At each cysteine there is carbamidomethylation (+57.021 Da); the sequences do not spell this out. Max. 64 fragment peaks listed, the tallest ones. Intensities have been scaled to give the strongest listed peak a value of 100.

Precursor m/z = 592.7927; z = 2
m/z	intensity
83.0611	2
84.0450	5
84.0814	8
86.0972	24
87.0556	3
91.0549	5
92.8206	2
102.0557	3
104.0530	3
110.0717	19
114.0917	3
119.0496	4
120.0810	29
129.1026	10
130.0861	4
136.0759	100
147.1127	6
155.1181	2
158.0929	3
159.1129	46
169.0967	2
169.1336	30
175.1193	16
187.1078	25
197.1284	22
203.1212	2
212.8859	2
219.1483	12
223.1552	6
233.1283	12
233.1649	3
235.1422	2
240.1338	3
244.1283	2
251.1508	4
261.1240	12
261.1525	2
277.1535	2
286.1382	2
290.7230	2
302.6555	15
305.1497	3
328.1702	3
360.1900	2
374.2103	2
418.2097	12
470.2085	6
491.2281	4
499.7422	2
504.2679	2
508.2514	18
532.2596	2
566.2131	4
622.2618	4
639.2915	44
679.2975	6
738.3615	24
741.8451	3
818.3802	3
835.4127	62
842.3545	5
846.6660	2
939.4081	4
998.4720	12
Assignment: SVYPVMGFER
Confidence: 99%
PTMs: none
Elemental formula: C54H81N13O15S
Intensity explained: 73%
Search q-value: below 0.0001
Protein: WD40 repeat and fyve domain containing protein (EmuJ_000727500, A0A068Y5A3)
Position in protein: 367-376
Neutral mass: 1183.571 Da
Residues whose order the peaks leave open: S1-V2, G7-E9
Peak annotations: 84.0450: imm. E-H2O | 102.0557: imm. E | 104.0530: imm. M | 120.0810: imm. F | 136.0759: imm. Y | 158.0929: y1-NH3 | 159.1129: a2 | 169.0967: b2-H2O | 169.1336: int. PV-CO | 175.1193: y1 | 187.1078: b2 | 197.1284: int. PV | 233.1283: int. YP-CO | 261.1240: int. YP | 328.1702: int. PVM | 360.1900: int. VYP | 418.2097: y7^2 | 491.2281: y4-NH3 | 499.7422: y8^2 | 508.2514: y4 | 532.2596: int. PVMGF | 622.2618: y5-NH3 | 639.2915: y5 | 738.3615: y6 | 818.3802: y7-NH3 | 835.4127: y7 | 998.4720: y8

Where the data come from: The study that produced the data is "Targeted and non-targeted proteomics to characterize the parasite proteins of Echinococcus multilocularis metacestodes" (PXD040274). Sampled organism(s): Echinococcus multilocularis. Sample details: material: metacestode vesicle tissue; method: nanoLC C18, Q Exactive, data-dependent label-free. Digestion was done with trypsin. Precursors were fragmented using HCD.